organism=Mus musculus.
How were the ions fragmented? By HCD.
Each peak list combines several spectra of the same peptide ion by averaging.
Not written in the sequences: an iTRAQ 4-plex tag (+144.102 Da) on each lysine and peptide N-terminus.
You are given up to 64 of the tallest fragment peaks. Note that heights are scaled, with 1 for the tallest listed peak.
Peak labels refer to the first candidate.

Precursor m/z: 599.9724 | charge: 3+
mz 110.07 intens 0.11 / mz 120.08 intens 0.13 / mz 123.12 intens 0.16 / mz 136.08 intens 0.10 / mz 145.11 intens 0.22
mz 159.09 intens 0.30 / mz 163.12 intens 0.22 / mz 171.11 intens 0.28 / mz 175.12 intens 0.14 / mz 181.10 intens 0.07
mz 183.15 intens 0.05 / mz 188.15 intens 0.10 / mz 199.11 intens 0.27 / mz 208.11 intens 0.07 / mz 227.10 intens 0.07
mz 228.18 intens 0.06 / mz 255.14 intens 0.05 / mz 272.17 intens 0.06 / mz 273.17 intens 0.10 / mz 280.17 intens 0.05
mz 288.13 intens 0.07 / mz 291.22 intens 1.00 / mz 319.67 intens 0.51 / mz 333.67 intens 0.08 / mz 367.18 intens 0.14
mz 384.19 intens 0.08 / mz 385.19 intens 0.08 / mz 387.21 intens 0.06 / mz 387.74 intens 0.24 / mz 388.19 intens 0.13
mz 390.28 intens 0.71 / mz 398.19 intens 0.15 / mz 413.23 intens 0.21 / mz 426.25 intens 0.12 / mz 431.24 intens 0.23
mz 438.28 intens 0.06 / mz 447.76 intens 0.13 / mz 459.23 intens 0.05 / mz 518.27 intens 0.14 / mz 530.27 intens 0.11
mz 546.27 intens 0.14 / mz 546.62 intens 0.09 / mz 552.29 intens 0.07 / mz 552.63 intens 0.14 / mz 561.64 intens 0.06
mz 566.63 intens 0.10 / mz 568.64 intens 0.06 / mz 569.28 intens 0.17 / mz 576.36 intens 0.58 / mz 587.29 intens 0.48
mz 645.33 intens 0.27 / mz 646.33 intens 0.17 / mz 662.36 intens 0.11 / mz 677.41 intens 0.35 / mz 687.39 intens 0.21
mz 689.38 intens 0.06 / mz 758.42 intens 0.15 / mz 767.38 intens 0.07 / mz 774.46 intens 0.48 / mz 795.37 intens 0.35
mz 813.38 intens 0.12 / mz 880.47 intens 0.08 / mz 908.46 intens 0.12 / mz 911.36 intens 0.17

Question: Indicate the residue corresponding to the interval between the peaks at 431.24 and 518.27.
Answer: With a residue mass of 87.03, serine (S) matches the gap of 87.03.

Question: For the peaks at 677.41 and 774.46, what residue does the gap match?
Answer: Gap: 97.05 | Match: proline (P) | Residue mass: 97.05

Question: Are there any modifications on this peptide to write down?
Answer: Yes, phosphorylation on S5.

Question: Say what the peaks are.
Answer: y1+ = 291.22 | y2+ = 390.28 | y3+ = 576.36 | y4+ = 677.41 | y5+ = 774.46 | y5++ = 387.74 | b1+ = 273.17 | b3+ = 431.24 | b4+ = 518.27 | b7+ = 911.36 | y3-NH3++ = 280.17 | b3-H2O+ = 413.23 | b5-H3PO4+ = 587.29 | b7-H3PO4+ = 813.38 | int. PT-CO = 171.11 | int. PT-H2O = 181.10 | int. PT = 199.11 | int. PE = 227.10 | int. TW = 288.13 | int. PTW-H2O = 367.18 | int. PTW = 385.19 | int. TWV = 387.21 | imm. W = 159.09 | whole tag = 145.11

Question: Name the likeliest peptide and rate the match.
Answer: QGTSS(+79.97)PELPTWVK
Estimated confidence: good, 95%

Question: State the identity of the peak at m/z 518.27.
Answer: The signal at m/z 518.27 corresponds to b4+, namely the first 4 residues (QGTS), charge 1+.

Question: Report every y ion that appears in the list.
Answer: y1, y2, y3, y4 and y5.